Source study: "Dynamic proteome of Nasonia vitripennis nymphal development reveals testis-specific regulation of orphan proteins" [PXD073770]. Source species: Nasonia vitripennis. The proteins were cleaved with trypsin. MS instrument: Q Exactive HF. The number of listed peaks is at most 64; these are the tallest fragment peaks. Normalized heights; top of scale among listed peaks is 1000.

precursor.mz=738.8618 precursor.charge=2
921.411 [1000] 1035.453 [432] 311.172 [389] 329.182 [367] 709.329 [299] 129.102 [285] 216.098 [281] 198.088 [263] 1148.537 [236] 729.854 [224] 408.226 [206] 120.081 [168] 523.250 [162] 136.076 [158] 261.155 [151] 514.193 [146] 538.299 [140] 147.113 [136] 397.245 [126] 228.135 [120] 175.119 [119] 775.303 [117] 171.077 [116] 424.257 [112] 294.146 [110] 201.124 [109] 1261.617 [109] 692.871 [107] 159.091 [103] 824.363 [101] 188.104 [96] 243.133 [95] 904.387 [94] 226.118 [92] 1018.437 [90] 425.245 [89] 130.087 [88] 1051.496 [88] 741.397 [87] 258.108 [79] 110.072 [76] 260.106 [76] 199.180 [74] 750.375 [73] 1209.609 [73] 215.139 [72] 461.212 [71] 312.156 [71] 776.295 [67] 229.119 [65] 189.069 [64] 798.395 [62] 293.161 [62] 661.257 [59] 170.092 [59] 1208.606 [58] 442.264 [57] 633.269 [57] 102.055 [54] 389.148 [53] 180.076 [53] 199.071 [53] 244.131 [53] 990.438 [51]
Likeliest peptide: QSIINPDWDFNK
Confidence: very high, 99%
Alternative assignments: none
Modified residues: none; Error: +3.1 ppm; Share of listed intensity explained: 72%; Precursor neutral mass: 1475.709 Da; Residues whose order the peaks leave open: Q1-S2
Peak identities:
120.081 immonium F
129.102 y1-H2O
130.087 y1-NH3
147.113 y1
159.091 immonium W
188.104 a2
198.088 b2-H2O
199.071 b2-NH3
201.124 internal SI
216.098 b2
228.135 internal IN
244.131 y2-NH3
261.155 y2
311.172 b3-H2O
312.156 b3-NH3
329.182 b3
408.226 y3
424.257 b4-H2O
442.264 b4
461.212 y7(2+)
514.193 internal PDWD
523.250 y4
538.299 b5-H2O
661.257 internal PDWDF
709.329 y5
729.854 parent-H2O(2+)
750.375 b7-H2O
775.303 internal PDWDFN
824.363 y6
904.387 y7-NH3
921.411 y7
1035.453 y8
1148.537 y9
1261.617 y10